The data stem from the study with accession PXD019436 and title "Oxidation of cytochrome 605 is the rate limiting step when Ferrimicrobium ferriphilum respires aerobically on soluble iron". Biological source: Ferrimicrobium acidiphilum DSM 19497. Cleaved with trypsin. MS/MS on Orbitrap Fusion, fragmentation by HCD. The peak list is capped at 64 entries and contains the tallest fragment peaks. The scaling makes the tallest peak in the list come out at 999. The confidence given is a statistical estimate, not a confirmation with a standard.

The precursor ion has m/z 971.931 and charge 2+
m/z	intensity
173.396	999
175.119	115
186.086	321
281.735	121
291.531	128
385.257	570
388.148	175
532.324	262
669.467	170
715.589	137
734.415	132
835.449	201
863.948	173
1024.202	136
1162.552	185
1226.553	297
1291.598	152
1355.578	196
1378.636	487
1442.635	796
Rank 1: GQSDISEDEM(ox)TAMFPLR (98%)
Mods: oxidation on M10
Molecular formula: C80H127N21O31S2
Intensity explained: 68%
From protein: NADH-quinone oxidoreductase subunit I (nqo9, A0A0D8FXH4)
Position in protein: 195-211
Residues the ladder does not order: G1-Q2, S3-D4, D8-M10, A12-M13, P15-L16
Ion assignments: 175.119 = y1 | 186.086 = b2 | 385.257 = y3 | 388.148 = b4 | 532.324 = y4 | 734.415 = y6 | 835.449 = y7 | 1162.552 = y10-CH4SO | 1226.553 = y10 | 1291.598 = y11-CH4SO | 1355.578 = y11 | 1378.636 = y12-CH4SO | 1442.635 = y12